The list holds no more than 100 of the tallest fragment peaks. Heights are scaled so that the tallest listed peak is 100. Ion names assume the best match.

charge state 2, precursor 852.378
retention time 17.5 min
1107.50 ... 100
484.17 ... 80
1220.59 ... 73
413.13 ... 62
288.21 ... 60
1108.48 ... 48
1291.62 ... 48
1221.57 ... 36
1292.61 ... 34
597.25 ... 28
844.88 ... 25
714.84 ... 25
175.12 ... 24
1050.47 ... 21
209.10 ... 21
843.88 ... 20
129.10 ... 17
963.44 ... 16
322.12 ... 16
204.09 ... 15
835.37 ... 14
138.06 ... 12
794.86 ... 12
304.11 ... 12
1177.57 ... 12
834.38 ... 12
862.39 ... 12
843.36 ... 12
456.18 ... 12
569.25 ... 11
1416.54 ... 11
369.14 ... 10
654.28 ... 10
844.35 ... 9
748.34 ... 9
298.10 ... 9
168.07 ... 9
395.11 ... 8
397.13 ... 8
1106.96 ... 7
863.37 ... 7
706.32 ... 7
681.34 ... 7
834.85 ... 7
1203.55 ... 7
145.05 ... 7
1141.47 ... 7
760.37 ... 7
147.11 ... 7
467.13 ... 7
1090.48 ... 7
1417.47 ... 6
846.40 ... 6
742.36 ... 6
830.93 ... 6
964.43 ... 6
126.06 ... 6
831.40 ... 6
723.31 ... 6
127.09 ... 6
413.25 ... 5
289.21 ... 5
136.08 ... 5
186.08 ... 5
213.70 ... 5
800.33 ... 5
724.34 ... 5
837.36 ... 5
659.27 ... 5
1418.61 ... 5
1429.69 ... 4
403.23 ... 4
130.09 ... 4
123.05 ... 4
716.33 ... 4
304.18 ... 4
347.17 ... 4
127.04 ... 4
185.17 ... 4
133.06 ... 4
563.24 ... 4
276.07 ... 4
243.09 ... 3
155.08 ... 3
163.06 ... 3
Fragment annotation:
mz,ion
175.12,y1
209.10,internal HA
276.07,b2
288.21,y2
369.14,internal C(+57.02)HA
395.11,b3-H2O
403.23,y3
413.13,b3
484.17,b4
569.25,a5
597.25,b5
654.28,b6
714.84,y13²⁺
748.34,y6
794.86,y14²⁺
843.36,prec-H2O²⁺
862.39,y7
963.44,y8
1050.47,y9
1090.48,y10-NH3
1107.50,y10
1141.47,b11
1203.55,y11-NH3
1220.59,y11
1291.62,y12
1416.54,b13
Likeliest peptide: DC(+57.02)HALGSTNGQC(+57.02)DIR (99%)
Mods: carbamidomethylation on C2 and carbamidomethylation on C12
Intensity explained: 56%
Cleavages seen: 13 of 14
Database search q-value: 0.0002
Neutral mass: 1702.741 Da
Specificity: one end was not made by the enzyme
Stretches of unproven order: G10-Q11

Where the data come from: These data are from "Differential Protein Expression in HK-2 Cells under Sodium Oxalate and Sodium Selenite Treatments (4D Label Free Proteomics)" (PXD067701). Sample organism: Homo sapiens. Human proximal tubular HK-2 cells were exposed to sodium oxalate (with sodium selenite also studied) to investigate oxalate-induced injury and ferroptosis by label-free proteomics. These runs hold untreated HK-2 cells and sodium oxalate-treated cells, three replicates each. Sample conditions: strain: HK-2; material: cells; treatment: sodium oxalate. Enzymatic digestion was performed using trypsin. Mass spectrometer: Q Exactive. Fragmentation method: HCD.